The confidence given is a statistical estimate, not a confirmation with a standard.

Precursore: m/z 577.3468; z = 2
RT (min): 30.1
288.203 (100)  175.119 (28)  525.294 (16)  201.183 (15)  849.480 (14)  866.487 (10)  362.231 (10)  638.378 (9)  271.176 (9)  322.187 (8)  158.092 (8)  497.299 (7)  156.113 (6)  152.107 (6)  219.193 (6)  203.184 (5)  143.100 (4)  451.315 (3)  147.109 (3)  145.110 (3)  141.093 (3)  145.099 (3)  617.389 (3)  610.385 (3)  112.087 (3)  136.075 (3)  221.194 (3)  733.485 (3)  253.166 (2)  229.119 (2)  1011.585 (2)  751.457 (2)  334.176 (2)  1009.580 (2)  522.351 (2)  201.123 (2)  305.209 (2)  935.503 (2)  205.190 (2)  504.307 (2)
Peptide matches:
* [iTRAQ8plex]-GYILDLR | firm
Elemental formula: C46[13C]7H88N13[15N]O14
Mass error: -1.7 ppm
Share of listed intensity explained: 67%
Cleavages seen: 6 of 6
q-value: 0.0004
Observed mass: 1152.679 Da
Annotation: 112.09 is Imm-R-NH3, 136.08 is Imm-Y, 158.09 is y(1)-NH3, 175.12 is y(1), 201.12 is int. LD-CO, 229.12 is int. LD, 271.18 is y(2)-NH3, 288.20 is y(2), 305.21 is cleaved tag, 362.23 is b(1), 497.30 is a(2), 525.29 is b(2), 610.39 is a(3), 638.38 is b(3), 751.46 is b(4), 866.49 is b(5)

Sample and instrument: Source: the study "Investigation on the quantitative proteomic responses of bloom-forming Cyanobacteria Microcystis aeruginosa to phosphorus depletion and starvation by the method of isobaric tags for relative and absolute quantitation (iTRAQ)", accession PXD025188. Source species: Microcystis aeruginosa. Sample conditions: strain: FACHB-905; material: cells; medium: BG-11 with varied phosphorus; time: 7 days; mixed conditions: phosphorus 5.4 mg/L (2 replicates), 0.054 mg/L (3 replicates), 0 mg/L (3 replicates); fraction: SCX fraction 5. enzyme=trypsin. The peptide ions were fragmented by HCD; the mass spectrometer was Q Exactive HF.